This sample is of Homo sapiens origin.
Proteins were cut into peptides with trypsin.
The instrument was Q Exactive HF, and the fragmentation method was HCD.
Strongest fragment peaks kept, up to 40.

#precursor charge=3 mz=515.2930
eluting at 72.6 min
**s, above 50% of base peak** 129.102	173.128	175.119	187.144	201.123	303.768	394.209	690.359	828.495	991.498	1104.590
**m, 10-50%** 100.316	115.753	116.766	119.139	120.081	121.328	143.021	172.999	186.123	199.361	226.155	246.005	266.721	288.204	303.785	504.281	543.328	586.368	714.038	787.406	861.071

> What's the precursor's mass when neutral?
Computed: 1542.857 Da. Method: (m/z − 1.00728) × 3.

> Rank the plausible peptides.
LTPKIGFPWSEIR - 0.99

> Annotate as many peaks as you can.
175.119 = y1, 288.204 = y2, 504.281 = y4, 690.359 = y5, 787.406 = y6, 394.209 = y6^2, 991.498 = y8, 1104.590 = y9, 187.144 = a2, 543.328 = int(PKIGF), 120.081 = immonium F

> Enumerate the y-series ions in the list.
y1, y2, y4, y5, y6, y8 and y9.

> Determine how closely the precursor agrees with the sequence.
The error is +0.9 ppm, given a calculated m/z of 515.2926.

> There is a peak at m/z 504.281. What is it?
Peak at m/z 504.281, assigned y4: the last 4 residues (SEIR), charge 1+.

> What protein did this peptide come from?
Moesin (MSN, P26038), residues 234 to 246 (not unique: other genes encoding it, 2).